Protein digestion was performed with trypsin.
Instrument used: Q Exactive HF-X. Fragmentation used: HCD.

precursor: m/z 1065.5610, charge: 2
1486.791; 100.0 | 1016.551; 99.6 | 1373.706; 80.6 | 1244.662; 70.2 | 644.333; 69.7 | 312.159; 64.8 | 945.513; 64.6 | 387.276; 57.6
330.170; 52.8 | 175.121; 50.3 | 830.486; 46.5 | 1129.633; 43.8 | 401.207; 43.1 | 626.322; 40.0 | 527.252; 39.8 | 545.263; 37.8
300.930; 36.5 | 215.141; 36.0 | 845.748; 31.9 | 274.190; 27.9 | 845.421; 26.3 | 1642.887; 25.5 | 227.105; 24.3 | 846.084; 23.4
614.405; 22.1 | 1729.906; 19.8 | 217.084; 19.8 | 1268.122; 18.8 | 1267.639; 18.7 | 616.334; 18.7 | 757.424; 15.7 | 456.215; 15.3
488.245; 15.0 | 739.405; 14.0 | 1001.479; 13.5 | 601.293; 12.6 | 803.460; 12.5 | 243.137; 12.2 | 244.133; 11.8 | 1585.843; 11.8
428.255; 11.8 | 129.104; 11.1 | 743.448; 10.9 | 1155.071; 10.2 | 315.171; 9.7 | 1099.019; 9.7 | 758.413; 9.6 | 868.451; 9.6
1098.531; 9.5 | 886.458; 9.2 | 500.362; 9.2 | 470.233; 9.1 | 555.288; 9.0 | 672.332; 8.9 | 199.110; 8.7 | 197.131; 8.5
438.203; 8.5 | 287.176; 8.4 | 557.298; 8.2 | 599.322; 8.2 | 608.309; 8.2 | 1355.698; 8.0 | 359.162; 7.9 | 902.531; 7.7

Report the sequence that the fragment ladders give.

Precursor m/z 1065.5610, charge 2+, neutral mass 2129.107 Da.

y series, C-terminal residue first, counted from water plus a proton (19.018):
y1 175.121: +156.103 = R
y2 274.190: +99.069 = V
y3 387.276: +113.086 = L/I
y4 500.362: +113.086 = L/I
y5 614.405: +114.043 = N
y6 743.448: +129.043 = E
y7 830.486: +87.038 = S
y8 945.513: +115.027 = D
y9 1016.551: +71.038 = A
y10 1129.633: +113.082 = L/I
y11 1244.662: +115.029 = D
y12 1373.706: +129.044 = E
y13 1486.791: +113.085 = L/I
y? 1642.887: +156.096 = perhaps R, or G + V (order unknown)
y? 1729.906: +87.019 = S
Spacing between the final y ion and MH+: 400.21 = an unassigned stretch

b-ion series, N-terminus onward, starting at 1.007 (a proton):
b2 217.084: +216.077 = perhaps C + L/I, or D + T, or E + S (order unknown)
b3 330.170: +113.086 = L/I
b4 401.207: +71.037 = A
b5 488.245: +87.038 = S
b6 545.263: +57.018 = G
b7 644.333: +99.070 = V
b8 757.424: +113.091 = L/I
b9 886.458: +129.034 = E

What the steps support is [gap 216.077]LASGVLEDLADSENLLVR; they leave the rest open. Leu and Ile weigh the same, so both are written L.

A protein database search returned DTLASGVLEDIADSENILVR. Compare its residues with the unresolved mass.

DT weighs 216.075, for the gap of 216.077.
Peptide mass: 2129.085 Da (calculated).

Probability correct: 99%
Fragment annotation: 175.12 -> y1, 197.13 -> int. TL-H2O, 215.14 -> int. TL, 217.08 -> b2, 243.14 -> int. LE, 244.13 -> int. SGV, 274.19 -> y2, 312.16 -> b3-H2O, 315.17 -> int. ASGV, 330.17 -> b3, 387.28 -> y3, 401.21 -> b4, 470.23 -> b5-H2O, 488.25 -> b5, 500.36 -> y4, 527.25 -> b6-H2O, 545.26 -> b6, 614.41 -> y5, 616.33 -> a7, 626.32 -> b7-H2O, 644.33 -> b7, 739.41 -> b8-H2O, 743.45 -> y6, 757.42 -> b8, 830.49 -> y7, 868.45 -> b9-H2O, 886.46 -> b9, 945.51 -> y8, 1016.55 -> y9, 1129.63 -> y10, 1244.66 -> y11, 1355.70 -> y12-H2O, 1373.71 -> y12, 1486.79 -> y13, 1642.89 -> y15, 1729.91 -> y16